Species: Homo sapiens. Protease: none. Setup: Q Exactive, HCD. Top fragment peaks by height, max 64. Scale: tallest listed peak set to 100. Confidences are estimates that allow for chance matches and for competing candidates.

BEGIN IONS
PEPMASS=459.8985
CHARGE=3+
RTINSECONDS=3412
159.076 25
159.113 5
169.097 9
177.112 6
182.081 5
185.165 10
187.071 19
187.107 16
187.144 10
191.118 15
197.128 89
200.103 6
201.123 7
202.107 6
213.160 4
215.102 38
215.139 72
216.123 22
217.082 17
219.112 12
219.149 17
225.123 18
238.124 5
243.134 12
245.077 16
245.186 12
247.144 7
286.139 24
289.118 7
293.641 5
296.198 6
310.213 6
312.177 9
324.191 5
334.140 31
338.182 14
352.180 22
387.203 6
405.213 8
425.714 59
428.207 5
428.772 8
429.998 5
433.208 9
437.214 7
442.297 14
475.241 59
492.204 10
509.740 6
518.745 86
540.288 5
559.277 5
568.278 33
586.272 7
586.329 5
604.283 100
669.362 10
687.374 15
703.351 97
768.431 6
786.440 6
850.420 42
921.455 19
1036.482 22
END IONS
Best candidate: ELVDAFVEHRY
Confidence: very high, 99%
Close rivals: none close
PTMs: none | Molecular formula: C63H92N16O19 | Calculated monoisotopic mass: 1376.6725 Da | Intensity explained: 73% | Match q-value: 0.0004 | Order not fixed by the main ion series: E1-L2
Fragment ions: y4 (604.28) | y5 (703.35) | y8(2+) (518.75) | a2 (215.14) | y6(2+) (425.71) | y3 (475.24) | y6 (850.42) | int. VD (215.10) | y9(2+) (568.28) | int. DAF (334.14) | int. DA-CO (159.08) | int. VDA (286.14) | y8 (1036.48) | y5(2+) (352.18) | y7 (921.46) | int. DA (187.07) | b2-H2O (225.12) | int. FV-CO (219.15) | int. VD-CO (187.11) | int. AF-CO (191.12) | y2 (338.18) | int. AF (219.11) | b2 (243.13) | int. LV-CO (185.17) | int. VDAF (433.21) | int. FV (247.14) | y4-H2O (586.27) | y8-H2O(2+) (509.74) | y3(2+) (238.12) | y4-H2O(2+) (293.64) | y1 (182.08) | b3-H2O (324.19) | y9-H2O(2+) (559.28) | int. LV (213.16)